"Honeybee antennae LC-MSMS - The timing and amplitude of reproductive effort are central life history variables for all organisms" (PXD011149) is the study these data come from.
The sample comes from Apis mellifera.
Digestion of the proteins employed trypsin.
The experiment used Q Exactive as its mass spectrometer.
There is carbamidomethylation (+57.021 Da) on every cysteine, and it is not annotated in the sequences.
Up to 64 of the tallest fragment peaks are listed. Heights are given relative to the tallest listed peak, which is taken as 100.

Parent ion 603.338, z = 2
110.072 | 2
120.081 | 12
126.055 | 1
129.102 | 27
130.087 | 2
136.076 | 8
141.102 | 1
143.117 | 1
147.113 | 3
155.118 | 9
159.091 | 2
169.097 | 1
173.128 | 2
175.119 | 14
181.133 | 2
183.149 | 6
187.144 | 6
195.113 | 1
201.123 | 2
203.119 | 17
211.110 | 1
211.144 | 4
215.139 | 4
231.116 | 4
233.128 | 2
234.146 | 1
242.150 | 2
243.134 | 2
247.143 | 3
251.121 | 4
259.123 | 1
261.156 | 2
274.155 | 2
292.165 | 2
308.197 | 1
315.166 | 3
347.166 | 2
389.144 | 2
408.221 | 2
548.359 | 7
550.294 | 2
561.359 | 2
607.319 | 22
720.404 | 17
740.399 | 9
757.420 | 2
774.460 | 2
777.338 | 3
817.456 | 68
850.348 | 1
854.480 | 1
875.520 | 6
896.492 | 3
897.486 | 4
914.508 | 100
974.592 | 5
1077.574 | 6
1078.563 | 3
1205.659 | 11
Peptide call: KYPPLGFLDR
Conf.: very strong
Also possible: n/a
PTMs: none | Chemical formula: C58H88N14O14 | Calculated mass: 1204.6604 Da
Assigned peaks: 175.119: y1+ | 550.294: y4+ | 607.319: y5+ | 720.404: y6+ | 817.456: y7+ | 914.508: y8+ | 1077.574: y9+ | 292.165: b2+ | 896.492: y8-H2O+ | 897.486: y8-NH3+ | 274.155: b2-H2O+ | 1205.659: precursor+ | 183.149: internal PL-CO | 195.113: internal PP | 211.144: internal PL | 308.197: internal PPL | 120.081: imm(F) | 136.076: imm(Y)